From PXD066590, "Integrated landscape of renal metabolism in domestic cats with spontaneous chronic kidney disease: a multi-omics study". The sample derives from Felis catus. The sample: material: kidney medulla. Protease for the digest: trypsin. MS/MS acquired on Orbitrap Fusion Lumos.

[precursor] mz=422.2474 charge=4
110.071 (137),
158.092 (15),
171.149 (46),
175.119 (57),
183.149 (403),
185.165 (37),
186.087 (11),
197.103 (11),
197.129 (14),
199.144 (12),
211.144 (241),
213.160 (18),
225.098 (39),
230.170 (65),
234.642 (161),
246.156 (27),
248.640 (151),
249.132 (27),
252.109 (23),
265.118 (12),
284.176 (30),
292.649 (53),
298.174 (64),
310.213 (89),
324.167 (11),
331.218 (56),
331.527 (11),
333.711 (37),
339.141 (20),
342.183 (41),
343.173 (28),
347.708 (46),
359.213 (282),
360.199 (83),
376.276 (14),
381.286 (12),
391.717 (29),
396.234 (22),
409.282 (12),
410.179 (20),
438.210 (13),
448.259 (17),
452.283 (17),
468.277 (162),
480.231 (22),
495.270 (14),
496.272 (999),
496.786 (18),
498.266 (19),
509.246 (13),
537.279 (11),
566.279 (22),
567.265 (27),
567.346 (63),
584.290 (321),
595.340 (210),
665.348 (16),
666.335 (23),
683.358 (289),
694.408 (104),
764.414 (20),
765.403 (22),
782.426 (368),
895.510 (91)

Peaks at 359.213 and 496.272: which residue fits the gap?
Here the gap is 137.059, a match for histidine (H) with its residue mass of 137.059.

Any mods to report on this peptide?
Yes, it bears a TMT 6/10/11-plex tag on the N-terminus.

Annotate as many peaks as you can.
y1+ at 175.12, y2+ at 246.16, y3+ at 360.20, y4++ at 249.13, y5+ at 584.29, y5++ at 292.65, y6+ at 683.36, y6++ at 342.18, y7+ at 782.43, y7++ at 391.72, y8+ at 895.51, y8++ at 448.26, y9++ at 496.79, y9+++ at 331.53, b1+ at 359.21, b2+ at 496.27, b2++ at 248.64, b3+ at 595.34, b3++ at 298.17, b4+ at 694.41, b4++ at 347.71, b5++ at 396.23, y1-NH3+ at 158.09, y3-NH3+ at 343.17, y4-NH3+ at 480.23, y5-H2O+ at 566.28, y5-NH3+ at 567.27, y6-H2O+ at 665.35, y6-NH3+ at 666.34, y7-H2O+ at 764.41, y7-NH3+ at 765.40, a1+ at 331.22, a2+ at 468.28, a3+ at 567.35, int. VV-CO at 171.15, int. PI-CO at 183.15, int. IV-CO at 185.17, int. NA at 186.09, int. SH-CO at 197.10, int. VP at 197.13, int. VV at 199.14, int. PI at 211.14, int. IV at 213.16, int. SH at 225.10, int. HN at 252.11, int. VPI at 310.21, int. VSH at 324.17, int. SHN at 339.14, int. VVPI at 409.28, int. SHNA at 410.18, int. VSHN at 438.21, Imm-H at 110.07, tag ion at 230.17

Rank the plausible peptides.
(+229.16)-EHVVPIVVSHNAR
Probability correct: 99%
Runners-up: none close

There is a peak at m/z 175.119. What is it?
m/z 175.119, ion y1+, the last residue (R), charge 1+.

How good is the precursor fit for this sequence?
Taking 422.2467 as the calculated m/z, the error equals +1.7 ppm.

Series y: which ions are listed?
y1, y2, y3, y4, y5, y6, y7, y8 and y9.